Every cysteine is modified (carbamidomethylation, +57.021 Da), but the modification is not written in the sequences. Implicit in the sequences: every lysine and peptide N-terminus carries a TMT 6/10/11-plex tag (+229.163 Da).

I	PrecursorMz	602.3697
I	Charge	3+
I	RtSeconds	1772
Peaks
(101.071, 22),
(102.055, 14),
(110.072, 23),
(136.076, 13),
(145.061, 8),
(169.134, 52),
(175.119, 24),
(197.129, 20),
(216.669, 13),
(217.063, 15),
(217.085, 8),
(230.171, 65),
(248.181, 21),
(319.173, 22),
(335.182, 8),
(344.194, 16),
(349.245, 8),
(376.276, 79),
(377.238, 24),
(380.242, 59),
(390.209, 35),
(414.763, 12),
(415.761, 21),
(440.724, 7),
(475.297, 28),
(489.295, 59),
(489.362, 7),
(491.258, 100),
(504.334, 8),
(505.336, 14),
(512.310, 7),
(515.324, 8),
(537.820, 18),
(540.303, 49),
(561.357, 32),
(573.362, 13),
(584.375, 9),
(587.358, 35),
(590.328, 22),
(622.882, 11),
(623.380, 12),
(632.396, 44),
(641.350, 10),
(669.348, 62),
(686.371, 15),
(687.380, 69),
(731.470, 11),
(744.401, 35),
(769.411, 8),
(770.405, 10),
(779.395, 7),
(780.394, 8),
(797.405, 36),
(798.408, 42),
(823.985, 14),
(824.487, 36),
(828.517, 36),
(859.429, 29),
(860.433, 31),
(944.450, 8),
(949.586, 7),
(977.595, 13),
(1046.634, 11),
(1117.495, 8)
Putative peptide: GKDAFPVAGQK [0.99]
PTMs: only the fixed ones; Elemental formula: C74[13C]12H140N17[15N]3O21; Calculated mass: 1804.0816 Da; Error: +3.2 ppm; Protein match: UV excision repair protein RAD23 homolog B (Rad23b, Q4KMA2)
Ion assignments: y1 (376.276), y2 (504.334), y3 (561.357), y4 (632.396), y5 (731.470), y6 (828.517), y6²⁺ (414.763), y8 (1046.634), b3²⁺ (380.242), b4²⁺ (415.761), b5 (977.595), b5²⁺ (489.295), b6²⁺ (537.820), b7²⁺ (587.358), b8²⁺ (622.882), a5 (949.586), imm. Q (101.071), whole tag (230.171), b8²⁺ M+1 (623.380)

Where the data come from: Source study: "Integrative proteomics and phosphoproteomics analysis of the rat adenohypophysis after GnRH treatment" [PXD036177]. The sample under study is from Rattus norvegicus. Peptides were produced with trypsin as the protease. The mass spectrometer used was Q Exactive HF, with HCD as the fragmentation method.